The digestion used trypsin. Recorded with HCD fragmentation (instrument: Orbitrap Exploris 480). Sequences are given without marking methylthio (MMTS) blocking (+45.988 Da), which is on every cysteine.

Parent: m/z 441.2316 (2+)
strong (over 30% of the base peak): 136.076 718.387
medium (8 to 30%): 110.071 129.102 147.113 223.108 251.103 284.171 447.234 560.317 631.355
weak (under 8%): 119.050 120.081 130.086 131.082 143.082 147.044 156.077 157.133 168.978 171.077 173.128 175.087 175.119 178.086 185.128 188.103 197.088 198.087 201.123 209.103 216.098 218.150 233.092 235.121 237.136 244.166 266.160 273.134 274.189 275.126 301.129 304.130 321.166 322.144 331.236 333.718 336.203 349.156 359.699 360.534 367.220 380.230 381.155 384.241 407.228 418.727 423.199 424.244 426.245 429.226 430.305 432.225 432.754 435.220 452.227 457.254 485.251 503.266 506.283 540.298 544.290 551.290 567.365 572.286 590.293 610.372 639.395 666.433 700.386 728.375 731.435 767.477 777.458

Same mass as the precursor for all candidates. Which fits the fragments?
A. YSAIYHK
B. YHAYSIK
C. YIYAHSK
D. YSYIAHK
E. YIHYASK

A; YSAIYHK. Matched b and y ions per candidate: 10 for A, 4 for B, 3 for C, 6 for D and 3 for E.

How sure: 99%
Fragment ions:
* 110.071 = immonium H
* 129.102 = y1-18
* 130.086 = y1-17
* 136.076 = immonium Y
* 147.113 = y1
* 157.133 = AI-28 internal
* 185.128 = AI internal
* 223.108 = a2
* 233.092 = b2-18
* 251.103 = b2
* 266.160 = y2-18
* 273.134 = YH-28 internal
* 284.171 = y2
* 301.129 = YH internal
* 304.130 = b3-18
* 322.144 = b3
* 359.699 = y6^2+
* 407.228 = a4
* 429.226 = y3-18
* 432.225 = precursor-18^2+
* 435.220 = b4
* 447.234 = y3
* 485.251 = AIYH internal
* 560.317 = y4
* 631.355 = y5
* 700.386 = y6-18
* 718.387 = y6
Probable second peptide in the scan: NTVHVLAK/2 at m/z 441.26, with b2 216.098, y2 218.150, y4 430.305, b4 452.227, b5 551.290, y6 666.433, y7 767.477